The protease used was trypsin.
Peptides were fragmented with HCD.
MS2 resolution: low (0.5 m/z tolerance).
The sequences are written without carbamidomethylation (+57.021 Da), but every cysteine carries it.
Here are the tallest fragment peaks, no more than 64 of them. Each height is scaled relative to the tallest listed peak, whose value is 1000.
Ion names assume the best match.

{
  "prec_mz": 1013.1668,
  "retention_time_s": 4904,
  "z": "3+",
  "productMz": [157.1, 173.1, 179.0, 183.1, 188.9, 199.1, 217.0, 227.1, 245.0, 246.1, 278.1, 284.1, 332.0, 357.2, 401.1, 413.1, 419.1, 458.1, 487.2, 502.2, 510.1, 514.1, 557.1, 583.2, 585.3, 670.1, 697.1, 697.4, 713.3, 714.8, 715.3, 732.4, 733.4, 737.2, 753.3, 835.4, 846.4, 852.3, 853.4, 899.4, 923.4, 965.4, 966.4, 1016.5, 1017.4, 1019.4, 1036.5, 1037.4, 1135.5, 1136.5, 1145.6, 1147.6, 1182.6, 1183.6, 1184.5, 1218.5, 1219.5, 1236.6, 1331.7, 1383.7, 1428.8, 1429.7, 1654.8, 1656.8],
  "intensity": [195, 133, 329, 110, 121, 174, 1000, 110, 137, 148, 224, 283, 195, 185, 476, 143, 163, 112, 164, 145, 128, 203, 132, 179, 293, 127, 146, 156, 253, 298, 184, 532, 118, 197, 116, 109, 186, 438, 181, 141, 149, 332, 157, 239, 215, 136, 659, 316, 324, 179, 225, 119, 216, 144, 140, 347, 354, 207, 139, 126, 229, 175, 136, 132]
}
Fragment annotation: y(2) +VK 246.1 | y(6) 732.4 | y(7) +N 846.4 | y(9) +GL 1016.5 | y(10) +E 1145.6 | y(12) +GE 1331.7 | y(13) +P 1428.8 | y(13)(2+) 714.8 | y(15) +PE 1654.8 | b(7) 737.2 | b(8) +D 852.3 | b(9) +L 965.4 | b(10) +A 1036.5 | b(11) +V 1135.5 | b(12) +T 1236.6 | b(13) +F 1383.7 | y(3)-18 357.2 | b(6)-17 583.2 | b(8)-17 835.4 | b(10)-17 1019.4 | b(12)-18 1218.5 | a(2) 157.1 | y(22)(2+) or b(12)-17 1219.5 | y(6) M+1 733.4 | b(8) M+1 853.4 | b(9) M+1 966.4 | b(10) M+1 1037.4 | b(11) M+1 1136.5 | y(13) M+1 1429.7
Assignment: ALDENGHDLAVTFPEPGEEGLNPFLEVK (99%)
Mods: none
Elemental formula: C136H205N33O46
Calculated monoisotopic mass: 3036.4716 Da
Bonds covered: 14 of 27
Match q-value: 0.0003
Neutral mass: 3036.479 Da